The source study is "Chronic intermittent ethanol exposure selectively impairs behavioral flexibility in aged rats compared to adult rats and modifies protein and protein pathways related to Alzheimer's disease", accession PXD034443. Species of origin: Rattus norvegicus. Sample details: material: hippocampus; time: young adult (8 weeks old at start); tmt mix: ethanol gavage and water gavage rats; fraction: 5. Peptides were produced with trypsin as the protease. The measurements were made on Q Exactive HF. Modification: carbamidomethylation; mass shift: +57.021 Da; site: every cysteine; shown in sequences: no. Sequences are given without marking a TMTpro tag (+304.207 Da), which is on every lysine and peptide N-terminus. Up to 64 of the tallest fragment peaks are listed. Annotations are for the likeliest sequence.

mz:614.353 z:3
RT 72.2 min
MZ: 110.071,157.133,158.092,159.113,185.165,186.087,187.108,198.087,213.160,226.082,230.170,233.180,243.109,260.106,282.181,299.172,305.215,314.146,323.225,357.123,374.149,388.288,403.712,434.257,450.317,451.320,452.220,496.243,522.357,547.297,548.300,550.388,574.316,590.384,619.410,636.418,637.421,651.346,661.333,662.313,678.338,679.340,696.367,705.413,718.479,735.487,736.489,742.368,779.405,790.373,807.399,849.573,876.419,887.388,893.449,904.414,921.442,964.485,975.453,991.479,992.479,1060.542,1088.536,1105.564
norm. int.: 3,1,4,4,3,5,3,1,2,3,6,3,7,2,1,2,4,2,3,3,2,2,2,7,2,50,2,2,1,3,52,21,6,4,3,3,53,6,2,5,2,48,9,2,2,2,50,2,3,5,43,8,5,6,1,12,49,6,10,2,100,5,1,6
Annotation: 158.09 -> int NA-CO; 159.11 -> int VS-CO; 185.17 -> int IV-CO; 186.09 -> int NA; 187.11 -> int VS; 213.16 -> int IV; 243.11 -> int QN; 260.11 -> int MQ; 299.17 -> int NAI; 305.22 -> intact tag; 314.15 -> int QNA; 374.15 -> int NMQ; 434.26 -> b1; 451.32 -> y1; 548.30 -> b2; 550.39 -> y2; 619.41 -> y3-H2O; 637.42 -> y3; 651.35 -> a3; 661.33 -> b3-H2O; 662.31 -> b3-NH3; 679.34 -> b3; 718.48 -> y4-H2O; 736.49 -> y4; 779.41 -> a4; 790.37 -> b4-NH3; 807.40 -> b4; 849.57 -> y5; 893.45 -> a5; 904.41 -> b5-NH3; 921.44 -> b5; 964.49 -> a6; 975.45 -> b6-NH3; 992.48 -> b6; 1088.54 -> b7-NH3; 1105.56 -> b7
Assignment: ENMQNAIVSVK (99%)
Elemental formula: C67[13C]14H139N17[15N]4O24S | Monoisotopic mass: 1840.0374 Da | Share of listed intensity explained: 87% | Backbone bonds with an ion: 10 of 10 | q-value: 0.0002 | Source protein: Inactive phospholipase C-like protein 1 (Plcl1, Q62688) | Protein positions: 903-913 | Stretches of unproven order: none